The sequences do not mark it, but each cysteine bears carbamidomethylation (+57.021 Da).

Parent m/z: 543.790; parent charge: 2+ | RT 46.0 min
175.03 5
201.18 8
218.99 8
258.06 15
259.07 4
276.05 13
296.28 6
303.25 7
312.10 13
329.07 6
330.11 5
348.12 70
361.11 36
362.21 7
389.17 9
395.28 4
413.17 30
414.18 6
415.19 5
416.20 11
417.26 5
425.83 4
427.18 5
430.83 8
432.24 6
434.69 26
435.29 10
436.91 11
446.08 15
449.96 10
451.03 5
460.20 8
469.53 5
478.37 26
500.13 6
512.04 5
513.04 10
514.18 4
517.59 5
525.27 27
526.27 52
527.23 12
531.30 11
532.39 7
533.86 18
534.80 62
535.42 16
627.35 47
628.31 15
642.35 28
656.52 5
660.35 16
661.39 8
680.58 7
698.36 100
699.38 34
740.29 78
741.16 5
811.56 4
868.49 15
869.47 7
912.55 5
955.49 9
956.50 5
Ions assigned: 175.03 = y1 +R, 312.10 = y2 +H, 413.17 = y3 +T, 526.27 = y4 +L, 627.35 = y5 +T, 698.36 = y6 +A, 811.56 = y7 +I, 868.49 = y8 +G, 434.69 = y8++, 955.49 = y9 +S, 478.37 = y9++, 218.99 = b2 +MS, 276.05 = b3 +G, 389.17 = b4 +I, 460.20 = b5 +A, 912.55 = b9, 395.28 = y3-H2O, 201.18 = b2-H2O, 258.06 = b3-H2O, 361.11 = a4, 432.24 = a5, 534.80 = prec-H2O++, 414.18 = y3 M+1, 527.23 = y4 M+1, 628.31 = y5 M+1, 699.38 = y6 M+1, 869.47 = y8 M+1, 956.50 = y9 M+1
Peptide: MSGIATLTHR, 99%
Mods: none; Formula: C45H79N15O14S; Explained intensity: 56%; Backbone bonds with an ion: 9 of 9; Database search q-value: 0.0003; Protein: Probable nicotinate-nucleotide pyrophosphorylase [carboxylating] (HNR31_000390, A0A7W0BX49); Protein's organism: Thermaerobacillus caldiproteolyticus; Order not shown by the fragments: none

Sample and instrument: The sample originates from Thermaerobacillus caldiproteolyticus. Sample details: strain: 1A02591; material: culture supernatant (secretome); medium: casein medium (0.3% casein, 0.2% yeast extract, artificial seawater, pH 7.5); time: 12 h growth at 55°C; extract: TCA/acetone precipitated proteins, trypsin digest; genome: JAEILW000000000. Proteins were digested with trypsin. How were the spectra acquired? On LTQ Orbitrap Elite, using CID. Expect fragment mass errors of up to 0.5 m/z.